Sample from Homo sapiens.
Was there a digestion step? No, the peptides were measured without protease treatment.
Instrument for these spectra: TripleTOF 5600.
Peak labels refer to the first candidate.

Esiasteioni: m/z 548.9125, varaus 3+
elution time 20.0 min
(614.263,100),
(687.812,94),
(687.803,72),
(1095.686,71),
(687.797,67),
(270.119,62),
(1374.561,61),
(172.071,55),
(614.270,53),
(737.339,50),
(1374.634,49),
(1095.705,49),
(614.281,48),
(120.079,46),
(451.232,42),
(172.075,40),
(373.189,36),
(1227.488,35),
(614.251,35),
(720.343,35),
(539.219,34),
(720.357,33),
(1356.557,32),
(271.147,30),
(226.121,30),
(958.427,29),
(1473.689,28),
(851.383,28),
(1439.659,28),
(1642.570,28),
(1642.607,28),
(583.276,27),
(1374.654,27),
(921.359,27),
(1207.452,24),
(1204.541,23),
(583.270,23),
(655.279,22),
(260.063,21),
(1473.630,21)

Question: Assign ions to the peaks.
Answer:
mz,ion
270.12,y2 +HN
583.28,y5 +EAL
720.34,y6 +H
851.38,y7 +M
1227.49,y11
614.26,y11++
1374.56,y12 +F
687.80,y12++
1473.69,y13 +V
737.34,y13++
172.07,b2 +GN
271.15,b3 +V
1356.56,y12-H2O
451.23,internal HEAL
120.08,Imm-F

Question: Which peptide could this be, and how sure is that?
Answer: GNVFSCSVMHEALHN (confident)

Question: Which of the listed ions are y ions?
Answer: y2, y5, y6, y7, y11, y12 and y13.